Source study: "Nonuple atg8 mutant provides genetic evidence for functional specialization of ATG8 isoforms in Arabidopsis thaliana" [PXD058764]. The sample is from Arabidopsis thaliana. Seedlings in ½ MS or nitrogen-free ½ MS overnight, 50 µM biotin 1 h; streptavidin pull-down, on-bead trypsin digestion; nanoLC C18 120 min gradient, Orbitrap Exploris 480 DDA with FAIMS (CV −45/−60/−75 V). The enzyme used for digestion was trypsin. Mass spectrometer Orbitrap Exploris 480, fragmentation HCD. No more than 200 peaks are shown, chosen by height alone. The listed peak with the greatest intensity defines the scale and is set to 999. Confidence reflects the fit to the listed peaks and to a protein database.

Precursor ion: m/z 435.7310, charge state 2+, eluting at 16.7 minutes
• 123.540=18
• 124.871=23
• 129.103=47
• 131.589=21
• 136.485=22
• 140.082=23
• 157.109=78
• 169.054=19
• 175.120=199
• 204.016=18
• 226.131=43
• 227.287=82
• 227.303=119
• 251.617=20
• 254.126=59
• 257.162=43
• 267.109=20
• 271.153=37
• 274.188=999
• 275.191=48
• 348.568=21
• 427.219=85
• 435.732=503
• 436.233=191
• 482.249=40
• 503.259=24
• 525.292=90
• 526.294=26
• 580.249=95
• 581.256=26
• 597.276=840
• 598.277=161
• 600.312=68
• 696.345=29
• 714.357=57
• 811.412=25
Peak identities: 175.12 is y(1) +R; 274.19 is y(2) +V; 503.26 is y(4) +ND; 600.31 is y(5) +P; 714.36 is y(6) +N; 271.15 is b(2) +RN; 482.25 is b(4) +PN; 597.28 is b(5) +D; 696.35 is b(6) +V; 157.11 is y(1)-18; 257.16 is y(2)-17; 254.13 is b(2)-17; 580.25 is b(5)-17; 427.22 is prec-17^2; 435.73 is prec^2; 275.19 is y(2) 13C; 436.23 is prec^2 13C; 581.26 is b(5)-17 13C; 598.28 is b(5) 13C
Best candidate: RNPNDVR
Certainty: 99%
Alternative assignments: none found
Modifications: none; Bond coverage: 6 of 6; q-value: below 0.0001